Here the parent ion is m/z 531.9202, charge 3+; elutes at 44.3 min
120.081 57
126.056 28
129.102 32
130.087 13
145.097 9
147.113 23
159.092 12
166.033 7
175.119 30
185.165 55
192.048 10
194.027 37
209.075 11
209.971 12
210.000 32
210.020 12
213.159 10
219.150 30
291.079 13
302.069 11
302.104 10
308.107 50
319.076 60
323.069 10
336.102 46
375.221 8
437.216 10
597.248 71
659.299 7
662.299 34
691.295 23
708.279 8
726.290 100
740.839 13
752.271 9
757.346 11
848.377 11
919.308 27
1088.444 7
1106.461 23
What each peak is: 129.102 -> y1-H2O; 130.087 -> y1-NH3; 147.113 -> y1; 159.092 -> Imm-W; 185.165 -> a2; 213.159 -> b2; 375.221 -> y3; 659.299 -> y11-CH4SO++; 662.299 -> y6; 691.295 -> y11++; 740.839 -> y12++; 848.377 -> y7; 1088.444 -> y9-H2O; 1106.461 -> y9
Best hit: IVM(+15.99)KEEWGDDVEK
Certainty: 99%
Alternative assignments: none in contention
Molecular formula: C69H108N16O25S
Theoretical neutral mass: 1592.7392 Da
Mass error: -0.3 ppm
Matched intensity: 28%
Cleavages seen: 7 of 12
Stretches of unproven order: M3-K4, G8-D10, V11-E12

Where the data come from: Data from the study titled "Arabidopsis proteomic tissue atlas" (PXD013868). Sample source (organism): Arabidopsis thaliana. Experimental condition: strain: Columbia-0; genotype: wild type. Enzyme used for proteolysis: trypsin. Instrument = Q Exactive HF; fragmentation = HCD.